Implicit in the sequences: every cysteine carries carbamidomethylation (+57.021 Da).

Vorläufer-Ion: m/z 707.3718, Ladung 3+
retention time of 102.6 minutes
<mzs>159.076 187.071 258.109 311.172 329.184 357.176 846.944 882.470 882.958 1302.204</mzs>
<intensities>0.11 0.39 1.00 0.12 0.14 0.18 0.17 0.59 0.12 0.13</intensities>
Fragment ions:
| m/z | ion |
|---|---|
| 846.94 | y15++ |
| 882.47 | y16++ |
| 187.07 | b2 |
| 258.11 | b3 |
| 357.18 | b4 |
| 159.08 | a2 |
| 329.18 | a4 |
Sequence: ADAVADATLSDVYDRVGLLR
P(correct): 0.60

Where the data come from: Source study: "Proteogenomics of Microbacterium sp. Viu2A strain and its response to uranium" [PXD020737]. The sample material stems from Microbacterium sp. Sample details: strain: Viu2A. Protein digestion was performed with trypsin. Acquired on Q Exactive HF.